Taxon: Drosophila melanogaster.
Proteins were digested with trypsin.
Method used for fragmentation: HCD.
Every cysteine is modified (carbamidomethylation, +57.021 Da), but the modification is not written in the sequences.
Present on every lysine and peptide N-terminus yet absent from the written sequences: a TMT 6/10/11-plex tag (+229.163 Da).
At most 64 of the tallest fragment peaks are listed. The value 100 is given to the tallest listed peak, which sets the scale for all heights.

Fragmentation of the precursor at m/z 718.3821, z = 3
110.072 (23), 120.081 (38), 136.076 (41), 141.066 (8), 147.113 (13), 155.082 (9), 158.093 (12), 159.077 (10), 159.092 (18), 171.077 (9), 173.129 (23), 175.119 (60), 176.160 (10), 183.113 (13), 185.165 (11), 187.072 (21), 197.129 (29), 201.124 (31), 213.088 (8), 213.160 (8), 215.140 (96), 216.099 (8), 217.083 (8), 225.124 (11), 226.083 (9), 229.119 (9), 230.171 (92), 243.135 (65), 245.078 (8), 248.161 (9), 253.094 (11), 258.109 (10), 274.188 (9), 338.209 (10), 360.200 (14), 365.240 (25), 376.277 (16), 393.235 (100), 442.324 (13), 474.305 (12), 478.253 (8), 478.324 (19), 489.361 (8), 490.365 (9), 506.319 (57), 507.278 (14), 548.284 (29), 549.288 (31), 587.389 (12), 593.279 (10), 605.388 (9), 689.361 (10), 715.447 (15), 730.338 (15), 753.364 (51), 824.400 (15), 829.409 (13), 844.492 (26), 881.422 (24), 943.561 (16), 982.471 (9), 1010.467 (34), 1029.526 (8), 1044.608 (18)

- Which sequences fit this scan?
  TSYGDAGEVTVEQLSLVR
Posterior probability: 0.99

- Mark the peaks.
  - 175.119: y1
- 274.188: y2
- 474.305: y4
- 587.389: y5
- 715.447: y6
- 844.492: y7
- 943.561: y8
- 1044.608: y9
- 753.364: b5
- 824.400: b6
- 881.422: b7
- 1010.467: b8
- 158.093: y1-NH3
- 982.471: a8
- 258.109: int(AGE)
- 136.076: imm Y
- 230.171: whole tag